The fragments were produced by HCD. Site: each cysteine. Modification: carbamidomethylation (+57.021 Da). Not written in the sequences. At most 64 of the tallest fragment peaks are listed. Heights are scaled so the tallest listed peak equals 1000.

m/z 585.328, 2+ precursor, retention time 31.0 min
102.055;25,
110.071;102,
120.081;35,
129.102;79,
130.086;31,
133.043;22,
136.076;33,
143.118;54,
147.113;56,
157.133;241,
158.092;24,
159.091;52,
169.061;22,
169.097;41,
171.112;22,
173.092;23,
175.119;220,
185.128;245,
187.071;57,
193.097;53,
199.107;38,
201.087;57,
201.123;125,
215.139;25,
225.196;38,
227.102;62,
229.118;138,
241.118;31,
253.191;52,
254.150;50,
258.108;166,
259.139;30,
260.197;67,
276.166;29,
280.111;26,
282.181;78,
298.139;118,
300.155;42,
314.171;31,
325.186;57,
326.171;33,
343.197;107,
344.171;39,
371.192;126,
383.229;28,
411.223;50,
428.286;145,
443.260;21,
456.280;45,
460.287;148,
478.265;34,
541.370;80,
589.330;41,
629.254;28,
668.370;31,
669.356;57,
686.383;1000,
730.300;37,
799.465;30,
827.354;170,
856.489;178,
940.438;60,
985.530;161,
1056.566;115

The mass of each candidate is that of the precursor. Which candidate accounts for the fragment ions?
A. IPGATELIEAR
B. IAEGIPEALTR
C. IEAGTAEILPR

The answer is B. The matched b and y ions number 2 for A, 12 for B and 6 for C.

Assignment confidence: almost certain
Assignments:
175.119 y1
276.166 y2
460.287 y4
589.330 y5
686.383 y6
799.465 y7
856.489 y8
985.530 y9
1056.566 y10
185.128 b2
314.171 b3
371.192 b4
158.092 y1-NH3
259.139 y2-NH3
443.260 y4-NH3
668.370 y6-H2O
669.356 y6-NH3
157.133 a2
343.197 a4
143.118 internal GI-CO
169.061 internal EG-H2O
171.112 internal GI
173.092 internal AE-CO
187.071 internal EG
199.107 internal PE-CO
201.087 internal AE
215.139 internal LT
227.102 internal PE
258.108 internal AEG
298.139 internal PEA
300.155 internal EGI
411.223 internal IPEA
102.055 imm(E)